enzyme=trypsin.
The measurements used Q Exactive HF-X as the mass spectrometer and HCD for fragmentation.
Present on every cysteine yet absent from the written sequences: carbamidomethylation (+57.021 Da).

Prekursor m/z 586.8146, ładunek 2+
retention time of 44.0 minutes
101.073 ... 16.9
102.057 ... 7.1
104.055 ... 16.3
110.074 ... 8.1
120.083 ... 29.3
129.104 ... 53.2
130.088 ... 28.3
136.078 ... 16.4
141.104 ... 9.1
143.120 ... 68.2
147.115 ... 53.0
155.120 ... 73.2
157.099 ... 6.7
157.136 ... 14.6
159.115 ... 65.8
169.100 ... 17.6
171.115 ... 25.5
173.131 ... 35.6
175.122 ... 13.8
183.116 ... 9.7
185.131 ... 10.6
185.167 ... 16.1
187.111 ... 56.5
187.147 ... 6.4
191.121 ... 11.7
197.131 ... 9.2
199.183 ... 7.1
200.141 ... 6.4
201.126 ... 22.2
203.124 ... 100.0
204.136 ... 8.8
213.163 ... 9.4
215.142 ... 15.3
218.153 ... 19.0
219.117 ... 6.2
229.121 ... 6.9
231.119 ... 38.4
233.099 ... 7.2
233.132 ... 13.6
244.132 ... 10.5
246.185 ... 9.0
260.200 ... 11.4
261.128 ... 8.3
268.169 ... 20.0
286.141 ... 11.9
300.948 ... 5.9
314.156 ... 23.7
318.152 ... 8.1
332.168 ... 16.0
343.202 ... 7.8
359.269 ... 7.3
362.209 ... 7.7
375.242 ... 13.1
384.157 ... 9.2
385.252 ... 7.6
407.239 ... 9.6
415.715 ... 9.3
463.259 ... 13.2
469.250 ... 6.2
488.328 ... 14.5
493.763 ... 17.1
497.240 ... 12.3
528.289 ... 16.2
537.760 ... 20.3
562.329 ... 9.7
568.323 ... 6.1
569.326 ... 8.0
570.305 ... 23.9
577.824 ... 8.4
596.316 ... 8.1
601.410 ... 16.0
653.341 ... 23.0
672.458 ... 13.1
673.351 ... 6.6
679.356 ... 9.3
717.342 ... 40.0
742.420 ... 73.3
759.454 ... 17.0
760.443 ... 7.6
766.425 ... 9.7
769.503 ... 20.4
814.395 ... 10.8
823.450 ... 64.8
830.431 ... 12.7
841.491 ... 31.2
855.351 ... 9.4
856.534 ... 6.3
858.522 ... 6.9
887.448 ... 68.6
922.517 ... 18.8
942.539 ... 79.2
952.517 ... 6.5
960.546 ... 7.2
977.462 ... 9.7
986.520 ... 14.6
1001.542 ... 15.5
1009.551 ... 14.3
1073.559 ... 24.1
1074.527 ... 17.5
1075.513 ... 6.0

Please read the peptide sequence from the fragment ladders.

The 2+ precursor ion, m/z 586.8146, has neutral mass 1171.615 Da.

Reading from the C-terminal end, the y series starts at water plus a proton (19.018):
y1 147.115: +128.097 = K
y2 260.200: +113.085 = L/I
y3 407.239: +147.039 = M(+15.99)
y4 570.305: +163.066 = Y
y5 717.342: +147.037 = M(+15.99)
y6 830.431: +113.089 = L/I
y7 887.448: +57.017 = G
y8 986.520: +99.072 = V
y9 1073.559: +87.039 = S
From the final y ion to the full peptide (MH+): 99.06 = V

With a proton (1.007) as the starting point, the b ladder from the N-terminus reads:
b2 187.111: +186.104 = a gap (could be S + V, in either order)
b? 343.202: +156.091 = a gap (could be R, or G + V, in either order)

Match: VSVGIM[+15.9949]YM[+15.9949]IK, calculated mass 1171.598 Da. The masses do not tell L from I, so that choice is not read from the ladders.

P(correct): 99%
Labelled peaks:
imm M 104.055
y1-H2O 129.104
y1-NH3 130.088
imm Y 136.078
y1 147.115
a2 159.115
b2-H2O 169.100
b2 187.111
internal SVG 244.132
y2 260.200
b3-H2O 268.169
internal GIM[+15.9949] 318.152
b4 343.202
y3 407.239
y6^2+ 415.715
y8^2+ 493.763
y4 570.305
y5-CH4SO 653.341
y5 717.342
y6-CH4SO 766.425
y7-CH4SO 823.450
y6 830.431
y7 887.448
y8-CH4SO 922.517
y8 986.520
y9-CH4SO 1009.551
y9 1073.559